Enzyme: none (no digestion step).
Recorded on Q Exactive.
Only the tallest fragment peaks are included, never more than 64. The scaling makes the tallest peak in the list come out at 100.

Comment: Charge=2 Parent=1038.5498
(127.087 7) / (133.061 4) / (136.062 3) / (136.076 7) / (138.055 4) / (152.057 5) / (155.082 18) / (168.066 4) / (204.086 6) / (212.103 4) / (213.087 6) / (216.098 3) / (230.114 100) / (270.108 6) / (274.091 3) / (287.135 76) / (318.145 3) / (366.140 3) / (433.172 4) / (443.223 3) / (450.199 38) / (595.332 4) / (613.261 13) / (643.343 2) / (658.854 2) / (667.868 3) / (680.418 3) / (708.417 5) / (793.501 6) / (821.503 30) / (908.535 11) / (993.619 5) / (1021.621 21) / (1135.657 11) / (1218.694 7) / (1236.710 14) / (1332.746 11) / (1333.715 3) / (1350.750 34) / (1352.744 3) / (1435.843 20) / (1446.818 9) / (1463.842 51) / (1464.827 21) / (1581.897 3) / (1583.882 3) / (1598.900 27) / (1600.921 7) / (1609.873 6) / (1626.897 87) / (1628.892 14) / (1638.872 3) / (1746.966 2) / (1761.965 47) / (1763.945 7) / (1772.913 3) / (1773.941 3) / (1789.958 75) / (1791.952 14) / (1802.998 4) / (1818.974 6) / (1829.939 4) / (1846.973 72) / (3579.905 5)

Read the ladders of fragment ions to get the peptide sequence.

Taking the precursor at m/z 1038.5498 with its charge of 2+, we get a neutral mass of 2075.085 Da.

Reading from the C-terminal end, the y series starts at water plus a proton (19.018):
y1 133.061: +114.043 = N
y2 230.114: +97.053 = P
y3 287.135: +57.021 = G
y4 450.199: +163.064 = Y
y5 613.261: +163.062 = Y
Whole peptide (MH+) minus the last y ion: 1462.83 = a gap that this step does not resolve

b series read N-terminus first; origin at a proton (1.007):
b2 212.103: +211.096 = a gap that could be N + P
b ion 595.332: +383.229 = a gap that this step does not resolve
b ion 708.417: +113.085 = L/I
b ion 821.503: +113.086 = L/I
b ion 908.535: +87.032 = S
b ion 1021.621: +113.086 = L/I
b ion 1135.657: +114.036 = N
b ion 1236.710: +101.053 = T
b ion 1350.750: +114.040 = N
b ion 1463.842: +113.092 = L/I
b ion 1626.897: +163.055 = Y
b ion 1789.958: +163.061 = Y
b ion 1846.973: +57.015 = G
Delta mass, final b ion to full peptide (MH+ minus water): 211.11 = a gap that could be N + P

Combined: [211.096][383.229]LLSLNTNLYYGPN. These steps give only the mass of each gap. L is written for L/I.

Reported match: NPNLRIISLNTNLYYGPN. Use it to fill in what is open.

211.096 Da is NP, whose residues add up to 211.096.
383.229 Da is NLR, whose residues add up to 383.228.
Whole peptide: calculated 2075.080 Da, measured 2075.085.

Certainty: 0.99
Ion assignments:
mz,ion
127.087,internal GP-CO
133.061,y(1)
136.076,immonium Y
155.082,internal GP
212.103,b(2)
213.087,y(2)-NH3
216.098,internal NT
230.114,y(2)
270.108,y(3)-NH3
287.135,y(3)
318.145,internal YGP
433.172,y(4)-NH3
443.223,internal LNTN
450.199,y(4)
595.332,b(5)
613.261,y(5)
680.418,a(6)
708.417,b(6)
793.501,a(7)
821.503,b(7)
908.535,b(8)
993.619,a(9)
1021.621,b(9)
1135.657,b(10)
1218.694,b(11)-H2O
1236.710,b(11)
1332.746,b(12)-H2O
1333.715,b(12)-NH3
1350.750,b(12)
1435.843,a(13)
1446.818,b(13)-NH3
1463.842,b(13)
1598.900,a(14)
1609.873,b(14)-NH3
1626.897,b(14)
1761.965,a(15)
1789.958,b(15)
1829.939,b(16)-NH3
1846.973,b(16)